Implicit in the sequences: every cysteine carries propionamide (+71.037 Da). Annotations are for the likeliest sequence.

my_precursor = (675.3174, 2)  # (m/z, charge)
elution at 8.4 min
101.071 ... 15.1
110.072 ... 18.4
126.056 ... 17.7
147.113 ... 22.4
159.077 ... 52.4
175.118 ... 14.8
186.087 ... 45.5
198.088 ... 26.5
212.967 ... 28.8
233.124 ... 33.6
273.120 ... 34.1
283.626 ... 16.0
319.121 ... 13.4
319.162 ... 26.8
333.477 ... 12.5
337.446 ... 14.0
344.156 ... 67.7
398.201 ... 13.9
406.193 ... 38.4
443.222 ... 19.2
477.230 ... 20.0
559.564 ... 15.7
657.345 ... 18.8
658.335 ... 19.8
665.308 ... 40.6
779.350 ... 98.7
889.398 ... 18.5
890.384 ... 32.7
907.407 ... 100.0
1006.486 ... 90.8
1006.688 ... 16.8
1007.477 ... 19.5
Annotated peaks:
y1: 147.11
y3: 319.16
y4: 406.19
y5: 477.23
y7: 665.31
y8: 779.35
y9: 907.41
y10: 1006.49
b2: 159.08
b4: 344.16
b5: 443.22
y9-H2O: 889.40
y9-NH3: 890.38
b3-H2O: 198.09
int GQ: 186.09
int SGQ: 273.12
imm Q: 101.07
Shortlist:
1. ASGQVQNSTASGDK (prob. 0.99)
Molecular formula: C52H88N18O24
Calculated monoisotopic mass: 1348.6219 Da
Protein: ADP-ribosylation factor GTPase-activating protein 1 (ARFGAP1, F1MI54)
Protein positions: 149-162
Taxon: Bos taurus

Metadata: Source species: Bos taurus. The sample: strain: German Holstein; material: kidney cortex and medulla; medium: total mixed ration, 15% crude protein. Protein digestion was performed with trypsin. The instrument in this experiment was Q Exactive HF.